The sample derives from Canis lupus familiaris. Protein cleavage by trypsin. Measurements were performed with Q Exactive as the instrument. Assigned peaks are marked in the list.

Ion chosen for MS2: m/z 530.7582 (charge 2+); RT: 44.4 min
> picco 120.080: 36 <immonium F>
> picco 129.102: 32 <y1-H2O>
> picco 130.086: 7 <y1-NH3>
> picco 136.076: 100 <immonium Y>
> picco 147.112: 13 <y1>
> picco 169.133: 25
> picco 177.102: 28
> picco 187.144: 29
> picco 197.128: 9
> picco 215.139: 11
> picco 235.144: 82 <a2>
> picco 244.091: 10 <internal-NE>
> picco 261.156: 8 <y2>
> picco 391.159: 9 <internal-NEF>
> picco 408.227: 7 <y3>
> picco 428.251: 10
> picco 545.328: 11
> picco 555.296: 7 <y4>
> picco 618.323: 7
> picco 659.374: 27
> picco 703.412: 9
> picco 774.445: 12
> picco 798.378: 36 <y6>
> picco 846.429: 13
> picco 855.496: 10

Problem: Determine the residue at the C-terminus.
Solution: K (lysine).

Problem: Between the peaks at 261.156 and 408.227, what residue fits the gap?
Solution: The spacing comes out at 147.071. That corresponds to phenylalanine (F), residue mass 147.068.

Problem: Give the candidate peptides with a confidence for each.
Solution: YVNEFFNK
Chance of being right: 99%

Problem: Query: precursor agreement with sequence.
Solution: The m/z should be 530.7585 in theory, so the error is -0.7 ppm.

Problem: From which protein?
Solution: Hepatocyte growth factor receptor (MET, Q75ZY9), residues 370 to 377 (shared; other genes: 1).

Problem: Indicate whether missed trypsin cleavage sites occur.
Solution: Count: 0.

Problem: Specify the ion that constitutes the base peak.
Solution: The ion immonium Y gives the peak at m/z 136.076; it corresponds to the immonium ion of tyrosine.